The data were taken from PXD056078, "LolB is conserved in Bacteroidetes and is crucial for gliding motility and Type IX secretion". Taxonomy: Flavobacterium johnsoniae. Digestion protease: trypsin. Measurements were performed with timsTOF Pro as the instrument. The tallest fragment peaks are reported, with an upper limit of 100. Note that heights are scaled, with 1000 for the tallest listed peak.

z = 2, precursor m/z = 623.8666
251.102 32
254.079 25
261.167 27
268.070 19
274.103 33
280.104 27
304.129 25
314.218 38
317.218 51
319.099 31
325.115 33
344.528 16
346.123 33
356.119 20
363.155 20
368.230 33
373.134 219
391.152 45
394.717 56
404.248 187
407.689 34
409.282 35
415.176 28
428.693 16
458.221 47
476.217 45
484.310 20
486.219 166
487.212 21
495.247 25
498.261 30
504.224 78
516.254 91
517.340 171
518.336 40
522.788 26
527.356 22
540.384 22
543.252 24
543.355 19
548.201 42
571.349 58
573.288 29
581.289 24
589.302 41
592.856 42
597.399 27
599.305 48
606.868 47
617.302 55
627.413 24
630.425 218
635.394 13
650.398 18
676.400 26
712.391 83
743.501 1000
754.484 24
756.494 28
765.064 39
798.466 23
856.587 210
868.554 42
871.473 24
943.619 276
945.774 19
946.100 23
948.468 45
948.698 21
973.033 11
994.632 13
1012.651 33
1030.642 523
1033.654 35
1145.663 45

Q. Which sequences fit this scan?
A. TDSSILILSGLK
Est. probability: 0.99
Other possibilities: n/a

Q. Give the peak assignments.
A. 317.218 = y3; 404.248 = y4; 517.340 = y5; 630.425 = y6; 743.501 = y7; 856.587 = y8; 943.619 = y9; 1030.642 = y10; 1145.663 = y11; 391.152 = b4; 504.224 = b5; 617.302 = b6; 1012.651 = y10-H2O; 373.134 = b4-H2O; 486.219 = b5-H2O; 599.305 = b6-H2O; 712.391 = b7-H2O